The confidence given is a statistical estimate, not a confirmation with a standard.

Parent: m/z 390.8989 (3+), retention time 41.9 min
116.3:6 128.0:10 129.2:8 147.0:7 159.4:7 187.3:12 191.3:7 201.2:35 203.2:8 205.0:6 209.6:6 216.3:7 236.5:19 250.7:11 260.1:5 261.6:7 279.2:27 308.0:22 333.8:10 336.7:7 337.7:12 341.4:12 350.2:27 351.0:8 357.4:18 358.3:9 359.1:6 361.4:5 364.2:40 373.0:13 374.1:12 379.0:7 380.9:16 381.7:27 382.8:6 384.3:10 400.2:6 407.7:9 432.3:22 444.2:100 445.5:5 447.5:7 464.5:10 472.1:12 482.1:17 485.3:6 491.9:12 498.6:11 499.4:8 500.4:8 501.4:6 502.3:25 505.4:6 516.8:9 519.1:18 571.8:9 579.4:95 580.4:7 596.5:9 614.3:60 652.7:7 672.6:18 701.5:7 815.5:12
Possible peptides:
1. VKGDVDISLPK	very likely
PTMs: none
Chemical formula: C52H91N13O17
Theoretical neutral mass: 1169.6656 Da
Precursor mass error: +7.9 ppm
Matched intensity: 32%
Measured neutral mass: 1169.675 Da
Order not shown by the fragments: V1-D4, P10-K11
Annotated peaks: 444.2: y4 | 614.3: b6 | 364.2: b7^2 | 279.2: y5^2 | 308.0: b6^2 | 357.4: y3 | 672.6: y6 | 464.5: b9^2 | 407.7: b8^2 | 336.7: y6^2 | 400.2: b4

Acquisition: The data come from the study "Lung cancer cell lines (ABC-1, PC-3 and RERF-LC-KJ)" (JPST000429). The material is from Homo sapiens. The sample: strain: RERF-LC-KJ; material: cells; health: lung adenocarcinoma. Digestion protease: trypsin. Data were collected with CID fragmentation on LTQ Orbitrap. Fragments were measured at unit resolution, so match them within 0.5 m/z.